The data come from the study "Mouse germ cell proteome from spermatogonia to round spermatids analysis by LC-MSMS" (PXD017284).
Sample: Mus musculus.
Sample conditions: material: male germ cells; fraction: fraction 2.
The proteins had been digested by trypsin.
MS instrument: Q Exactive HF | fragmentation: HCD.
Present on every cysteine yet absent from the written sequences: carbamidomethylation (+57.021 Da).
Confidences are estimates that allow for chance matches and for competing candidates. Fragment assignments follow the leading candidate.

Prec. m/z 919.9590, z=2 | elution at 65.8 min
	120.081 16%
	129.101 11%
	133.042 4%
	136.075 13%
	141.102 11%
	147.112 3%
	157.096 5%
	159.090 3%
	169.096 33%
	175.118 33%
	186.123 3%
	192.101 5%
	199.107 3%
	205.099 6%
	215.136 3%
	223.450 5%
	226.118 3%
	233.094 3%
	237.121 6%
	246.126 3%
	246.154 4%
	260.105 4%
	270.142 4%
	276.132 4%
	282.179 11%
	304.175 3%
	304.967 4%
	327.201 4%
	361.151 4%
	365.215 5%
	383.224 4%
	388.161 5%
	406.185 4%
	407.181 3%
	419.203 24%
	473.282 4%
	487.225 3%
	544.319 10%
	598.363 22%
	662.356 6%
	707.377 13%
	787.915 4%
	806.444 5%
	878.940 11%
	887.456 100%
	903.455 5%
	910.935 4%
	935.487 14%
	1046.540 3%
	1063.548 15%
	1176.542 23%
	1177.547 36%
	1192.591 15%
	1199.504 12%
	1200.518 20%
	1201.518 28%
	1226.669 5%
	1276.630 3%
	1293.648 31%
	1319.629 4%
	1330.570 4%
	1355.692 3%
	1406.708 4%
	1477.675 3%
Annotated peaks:
m/z 175.118: y1+
m/z 246.154: y2+
m/z 473.282: y4+
m/z 544.319: y5+
m/z 707.377: y6+
m/z 806.444: y7+
m/z 935.487: y8+
m/z 1063.548: y9+
m/z 1192.591: y10+
m/z 1293.648: y11+
m/z 1406.708: y12+
m/z 787.915: y14++
m/z 1046.540: y9-NH3+
m/z 1276.630: y11-NH3+
m/z 1477.675: b13-NH3+
m/z 237.121: a2+
m/z 270.142: internal TPA
m/z 282.179: internal PAL
m/z 383.224: internal TPAL
m/z 136.075: imm(Y)
Candidates:
1. YTPALTEQEVYAQVAR (99%)
Calculated monoisotopic mass: 1837.9210 Da
Precursor mass error: -9.6 ppm
Explained intensity: 30%
Backbone bonds with an ion: 12 of 15
Source protein: Paired amphipathic helix protein Sin3a (Sin3a, Q60520)
Residues: 349-364
Measured neutral mass: 1837.903 Da
Order not shown by the fragments: Y1-T2, P3-A4, Q13-V14